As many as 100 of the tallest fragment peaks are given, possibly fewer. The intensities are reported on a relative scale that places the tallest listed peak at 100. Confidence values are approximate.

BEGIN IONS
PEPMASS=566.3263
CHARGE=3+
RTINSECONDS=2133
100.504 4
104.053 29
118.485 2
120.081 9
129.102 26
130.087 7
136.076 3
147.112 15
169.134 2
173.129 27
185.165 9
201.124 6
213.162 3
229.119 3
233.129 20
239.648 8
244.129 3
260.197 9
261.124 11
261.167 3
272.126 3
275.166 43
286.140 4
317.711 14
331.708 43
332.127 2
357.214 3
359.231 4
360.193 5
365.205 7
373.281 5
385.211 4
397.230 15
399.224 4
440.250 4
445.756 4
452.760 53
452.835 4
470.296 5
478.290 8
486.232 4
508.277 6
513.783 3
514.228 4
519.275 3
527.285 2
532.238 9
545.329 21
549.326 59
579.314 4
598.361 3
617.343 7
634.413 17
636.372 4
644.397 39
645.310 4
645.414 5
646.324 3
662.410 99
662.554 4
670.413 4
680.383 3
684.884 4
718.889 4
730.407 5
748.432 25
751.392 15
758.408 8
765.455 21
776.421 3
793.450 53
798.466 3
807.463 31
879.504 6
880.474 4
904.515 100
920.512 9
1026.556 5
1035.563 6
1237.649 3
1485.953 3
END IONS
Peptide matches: {"ARHLALMPYVGDLLK": "99%"}
PTMs: none
Monoisotopic mass: 1695.9494 Da
Mass error: +4.5 ppm
Source protein: Small ribosomal subunit protein bS18 (rpsR, F0RHN6)
Location: 84-98
Residues the ladder does not order: A1-H3, G11-D12
Annotation: 104.05 = imm M; 129.10 = y1-H2O; 130.09 = y1-NH3; 136.08 = imm Y; 147.11 = y1; 201.12 = int. DL-CO; 229.12 = int. DL; 233.13 = int. PY-CO; 239.65 = b4++; 260.20 = y2; 261.12 = int. PY; 272.13 = int. VGD; 275.17 = b5++; 286.14 = int. GDL; 331.71 = b6++; 360.19 = int. PYV; 365.21 = b3; 373.28 = y3; 385.21 = int. VGDL; 397.23 = b7++; 399.22 = int. GDLL; 445.76 = b8++; 452.76 = y8++; 470.30 = y4-H2O; 478.29 = b4; 527.29 = b9++; 532.24 = int. PYVGD; 545.33 = y5; 549.33 = b5; 634.41 = a6; 644.40 = y6; 662.41 = b6; 765.46 = a7; 776.42 = b7-NH3; 793.45 = b7; 807.46 = y7; 904.52 = y8; 1035.56 = y9

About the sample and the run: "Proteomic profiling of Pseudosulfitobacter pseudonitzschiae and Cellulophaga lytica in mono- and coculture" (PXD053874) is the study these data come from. Organisms in this study: Cellulophaga lytica and Pseudosulfitobacter pseudonitzschiae. The proteins underwent trypsin digestion. Tandem mass spectra were obtained on Orbitrap Exploris 480 by means of HCD fragmentation.